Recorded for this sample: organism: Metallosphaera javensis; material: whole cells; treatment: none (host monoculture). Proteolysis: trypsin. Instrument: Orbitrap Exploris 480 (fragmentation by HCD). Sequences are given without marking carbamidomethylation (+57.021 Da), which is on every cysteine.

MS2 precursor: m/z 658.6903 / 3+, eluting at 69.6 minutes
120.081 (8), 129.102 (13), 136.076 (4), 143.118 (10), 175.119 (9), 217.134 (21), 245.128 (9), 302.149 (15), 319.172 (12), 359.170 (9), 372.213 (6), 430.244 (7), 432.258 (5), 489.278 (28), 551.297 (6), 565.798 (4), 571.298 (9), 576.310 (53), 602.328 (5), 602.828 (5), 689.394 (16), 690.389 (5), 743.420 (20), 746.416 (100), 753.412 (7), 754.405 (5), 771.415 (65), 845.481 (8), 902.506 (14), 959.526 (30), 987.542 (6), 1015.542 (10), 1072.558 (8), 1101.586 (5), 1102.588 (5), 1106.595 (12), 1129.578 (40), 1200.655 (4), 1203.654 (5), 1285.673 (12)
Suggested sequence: LRWDSLPFGGVGLSGIGSR [high, 99%]
Mods: none | Precursor mass error: +0.4 ppm
Fragment matches: 175.12 [y1]; 319.17 [y3]; 432.26 [y4]; 489.28 [y5]; 576.31 [y6]; 689.39 [y7]; 746.42 [y8]; 845.48 [y9]; 902.51 [y10]; 959.53 [y11]; 1106.60 [y12]; 1203.65 [y13]; 602.33 [y13^2+]; 571.30 [b4]; 771.42 [b6]; 1015.54 [b8]; 1072.56 [b9]; 1129.58 [b10]; 1285.67 [b12]; 302.15 [y3-NH3]; 753.41 [b6-H2O]; 743.42 [a6]; 987.54 [a8]; 1101.59 [a10]; 217.13 [int PF-CO]; 245.13 [int PF]; 359.17 [int PFGG]; 120.08 [F immonium]; 602.83 [y13^2+ M+1]; 1102.59 [a10 M+1]